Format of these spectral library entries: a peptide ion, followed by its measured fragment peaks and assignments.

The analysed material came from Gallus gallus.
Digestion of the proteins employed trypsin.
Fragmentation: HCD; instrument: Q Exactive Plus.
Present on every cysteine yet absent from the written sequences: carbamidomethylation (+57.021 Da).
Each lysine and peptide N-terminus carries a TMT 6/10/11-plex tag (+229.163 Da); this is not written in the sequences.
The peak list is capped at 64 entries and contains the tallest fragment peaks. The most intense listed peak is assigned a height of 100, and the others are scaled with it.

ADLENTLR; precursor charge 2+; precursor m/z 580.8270
102.06 5 immonium E
110.07 5
110.61 5
112.09 15 immonium R-NH3
116.07 8
158.09 19 y1-NH3+
175.12 82 y1+
175.16 8
187.14 8
188.16 8
230.17 73 intact tag
248.18 8
271.18 7 y2-NH3+
273.21 11 a1+
288.20 8 y2+
301.21 8 b1+
331.22 11
376.27 23
389.25 6 y3+
416.23 54 b2+
428.23 6
446.24 74
486.27 10 y4-NH3+
501.32 7 a3+
503.29 21 y4+
505.32 8
529.32 21 b3+
558.82 15
571.83 13 p-H2O++
572.32 10 p-NH3++
630.36 10
658.36 50 b4+
715.45 81
745.42 57 y6+
745.54 10
772.40 37 b5+
785.43 7
829.42 10
830.45 7
845.46 14 a6+
855.44 12 b6-H2O+
860.43 11
873.45 30 b6+
931.49 18
941.47 7
986.51 18
998.03 7
1002.52 35
1003.53 100
1005.54 20
1192.40 6
Match probability: 0.99

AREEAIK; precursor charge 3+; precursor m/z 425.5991
102.06 26 immonium E
110.07 12
115.09 5
157.13 4
175.12 3
188.16 3
218.15 10
219.15 7
221.16 7
229.16 19 b2++
230.17 36 intact tag
238.16 6
264.15 3
279.68 22
285.17 5 b3-NH3++
287.10 3
293.68 7 b3++
301.21 4 b1+
318.23 5
328.68 4
344.20 28
355.71 4
357.70 4
358.20 34 b4++
359.25 3 y1-NH3+
375.27 4
376.23 4
376.28 79 y1+
379.72 12
393.72 12 b5++
394.28 7
402.72 4
415.29 4
436.26 10
440.28 14 b2-NH3+
450.26 7 b6++
459.27 30
489.36 36 y2+
523.31 17
541.32 8
550.32 16
550.82 18
558.83 61
559.33 100
560.40 13 y3+
569.32 27 b3-NH3+
573.33 6
574.83 4
591.36 8
670.37 6
689.44 6 y4+
698.37 29 b4-NH3+
715.39 4 b4+
741.41 4
744.40 4
769.40 21 b5-NH3+
786.43 7 b5+
818.47 5 y5+
871.51 6 a6+
899.50 5 b6+
958.53 10
960.52 11
962.52 3
964.55 10
Match probability: 0.99

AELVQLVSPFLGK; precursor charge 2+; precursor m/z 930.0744
103.34 18
110.07 25
120.08 36 immonium F
136.07 36
155.18 13
230.17 54 intact tag
273.21 14 a1+
275.85 12
275.99 12
296.86 10
301.21 31 b1+
366.18 15
376.27 18 y1+
377.91 11
430.25 43 b2+
433.30 63 y2+
470.27 13
515.34 14 a3+
542.33 14
543.33 96 b3+
546.38 24 y3+
614.40 14 a4+
642.40 66 b4+
770.46 70 b5+
790.50 100 y5+
877.53 88 y6+
883.54 49 b6+
888.25 14
921.54 21 p-NH3++
976.59 47 y7+
982.60 50 b7+
1069.62 35 b8+
1089.66 19 y8+
1187.05 14
1217.73 32 y9+
1316.79 15 y10+
1429.89 20 y11+
1702.98 16
Match probability: 0.99

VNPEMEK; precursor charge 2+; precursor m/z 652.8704
110.07 2
173.15 2
175.12 6
175.16 4
176.16 5
188.16 8
227.10 3 internal-PE
229.17 3
230.17 100 intact tag
301.24 23 a1+
315.26 10
329.24 29 b1+
341.15 2 internal-NPE
343.25 9
376.28 20 y1+
415.29 7 a2+
417.22 13
443.28 34 b2+
444.30 4
472.30 8
473.29 2
490.32 3
505.32 10 y2+
515.30 2
532.25 11
571.37 2
636.36 14 y3+
641.38 2 a4+
643.86 9 p-H2O++
644.35 10 p-NH3++
647.28 2
658.43 3
669.37 10 b4+
704.32 2
705.32 2
733.40 3
765.40 6 y4+
772.42 3 a5+
773.46 5
800.41 5 b5+
814.44 3
819.36 3
832.46 3
844.45 2
861.43 4
862.45 39 y5+
888.48 6
901.47 2 a6+
928.49 2
929.46 7 b6+
946.49 3
947.47 6
958.46 2
959.47 5 y6-NH3+
961.51 4
962.46 5
976.49 26 y6+
987.45 3
1075.56 10
1129.58 5
1131.56 2
1145.62 4
1146.61 22
1147.60 48
Match probability: 0.99

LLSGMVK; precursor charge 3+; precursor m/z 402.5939
104.05 32 immonium M
113.07 5
120.08 6
161.07 2
173.15 2
175.12 2
175.16 2
184.10 2
188.16 2
203.12 3
227.10 1
229.17 1
230.17 36 intact tag
230.19 1
238.18 2 y2++
247.13 2
248.18 2
263.18 2
289.21 4
315.26 12 a1+
317.20 7
329.24 3
331.22 2
331.25 2
343.25 32 b1+
359.25 2 y1-NH3+
375.27 4
376.28 100 y1+
386.26 2
428.34 2 a2+
433.30 14
442.32 2
443.33 4
455.34 1
456.34 21 b2+
473.26 1
474.34 2
475.34 50 y2+
513.36 1
515.37 3 a3+
525.36 8 b3-H2O+
539.37 4
543.37 22 b3+
546.38 2
554.39 2
556.41 1
557.39 3
570.38 2
572.39 6 a4+
574.43 1
582.38 11 b4-H2O+
599.39 4
600.39 67 b4+
606.38 3 y3+
640.42 3
655.43 1
658.44 1
663.41 2 y4+
702.44 1
703.44 13 a5+
731.43 14 b5+
Match probability: 0.99

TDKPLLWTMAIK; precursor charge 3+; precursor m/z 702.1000
101.07 5
102.06 7
104.05 5 immonium M
110.07 7
120.08 17
136.08 10
159.09 19 immonium W
175.12 9
175.16 6
183.15 5
188.16 7
230.17 88 intact tag
248.18 8
331.22 8 b1+
343.25 5
376.27 93 y1+
376.32 5
402.25 27 b3++
446.24 61 b2+
450.78 8 b4++
489.36 49 y2+
493.32 53
506.83 11
507.32 74 b5++
549.87 39
560.40 53 y3+
562.34 7
563.36 12
563.86 100 b6++
563.95 6
568.40 5 internal-KPL
589.39 5
616.78 6
642.91 32
646.39 6
656.90 42 b7++
685.42 11
687.77 5
691.44 48 y4+
693.43 10
696.10 9 p-H2O+++
698.42 23 b8-H2O++
707.43 47 b8++
732.46 7
760.46 17
763.95 12 b9-H2O++
772.95 22 b9++
792.48 55 y5+
803.51 10 b3+
808.47 25 b10++
830.02 25 y10++
903.50 9
941.60 6
965.07 8
969.60 6
973.58 20
974.08 52
978.56 35 y6+
1013.63 9 b5+
1071.49 7
1091.65 13 y7+
1126.73 14 b6+
1127.71 7
1301.78 15 y9+
Match probability: 0.99